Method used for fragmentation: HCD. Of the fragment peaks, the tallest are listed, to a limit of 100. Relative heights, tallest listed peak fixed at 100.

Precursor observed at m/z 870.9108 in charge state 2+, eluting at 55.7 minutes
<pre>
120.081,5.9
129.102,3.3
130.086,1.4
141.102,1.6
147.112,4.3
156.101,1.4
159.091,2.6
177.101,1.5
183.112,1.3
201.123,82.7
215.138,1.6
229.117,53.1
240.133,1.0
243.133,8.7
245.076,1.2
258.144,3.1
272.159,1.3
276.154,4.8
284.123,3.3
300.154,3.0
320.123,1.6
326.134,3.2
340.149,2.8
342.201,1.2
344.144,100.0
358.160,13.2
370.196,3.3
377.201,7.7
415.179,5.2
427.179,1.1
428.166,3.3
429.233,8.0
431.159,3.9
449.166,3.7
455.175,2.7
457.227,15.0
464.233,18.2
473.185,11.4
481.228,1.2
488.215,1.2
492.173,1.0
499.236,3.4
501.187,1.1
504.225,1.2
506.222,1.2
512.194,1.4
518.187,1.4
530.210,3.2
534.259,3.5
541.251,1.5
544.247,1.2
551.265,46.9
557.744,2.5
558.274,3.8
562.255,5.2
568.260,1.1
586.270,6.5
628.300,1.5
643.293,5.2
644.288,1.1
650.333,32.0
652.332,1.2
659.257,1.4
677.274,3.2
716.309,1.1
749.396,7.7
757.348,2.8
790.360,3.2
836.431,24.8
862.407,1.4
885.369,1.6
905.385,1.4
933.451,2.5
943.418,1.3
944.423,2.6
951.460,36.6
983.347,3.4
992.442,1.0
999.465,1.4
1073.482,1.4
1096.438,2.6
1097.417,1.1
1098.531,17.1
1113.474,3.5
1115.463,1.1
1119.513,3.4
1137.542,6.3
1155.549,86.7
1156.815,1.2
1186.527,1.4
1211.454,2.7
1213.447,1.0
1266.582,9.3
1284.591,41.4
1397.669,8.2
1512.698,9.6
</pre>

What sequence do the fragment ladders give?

Given a precursor m/z of 870.9108 and a charge of 2+, the neutral mass equals 1739.807 Da.

y ladder, starting at 19.018 for water plus a proton, read from the C-terminus:
y1 147.112: +128.094 = K
y2 276.154: +129.042 = E
y3 377.201: +101.047 = T
y4 464.233: +87.032 = S
y5 551.265: +87.032 = S
y6 650.333: +99.068 = V
y7 749.396: +99.063 = V
y8 836.431: +87.035 = S
y9 951.460: +115.029 = D
y10 1098.531: +147.071 = F
y11 1155.549: +57.018 = G
y12 1284.591: +129.042 = E
y13 1397.669: +113.078 = L/I
y14 1512.698: +115.029 = D
Delta (MH+ - last y): 228.12 = a gap that could be D + L/I, or E + V

Starting from a proton (1.007), the b series reads from the N-terminus:
b2 229.117: +228.110 = a gap that could be D + L/I, or E + V, or M + P
b3 344.144: +115.027 = D
b4 457.227: +113.083 = L/I
b5 586.270: +129.043 = E
b6 643.293: +57.023 = G
b7 790.360: +147.067 = F
b8 905.385: +115.025 = D

So far the sequence reads [228.110 Da]DLEGFDSVVSSTEK, with masses in place of the unread parts. Mass does not tell L from I, so L stands for either.

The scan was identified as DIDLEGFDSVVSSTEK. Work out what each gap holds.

228.110 = DI (calculated 228.111)
The whole peptide comes to 1739.810 Da, against 1739.807 measured.

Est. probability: 99%
Fragment ions:
  344.144 b3
  1155.549 y11
  201.123 a2
  229.117 b2
  551.265 y5
  1284.591 y12
  951.460 y9
  650.333 y6
  836.431 y8
  464.233 y4
  1098.531 y10
  457.227 b4
  358.160 internal-DLE
  1512.698 y14
  1266.582 y12-H2O
  243.133 internal-LE
  1397.669 y13
  429.233 a4
  377.201 y3
  749.396 y7
  586.270 b5
  1137.542 y11-H2O
  120.081 imm F
  415.179 internal-DLEG
  643.293 b6
  276.154 y2
  147.112 y1
  558.274 a5
  449.166 internal-EGFD
  129.102 y1-H2O
  790.360 b7
  326.134 b3-H2O
  258.144 y2-H2O
  300.154 internal-LEG
  340.149 internal-DLE-H2O
  933.451 y9-H2O
  215.138 internal-LE-CO
  320.123 internal-GFD
  541.251 y10-NH3^2
  130.086 y1-NH3
  905.385 b8
  1073.482 b10-H2O
  342.201 internal-IDL
  568.260 b5-H2O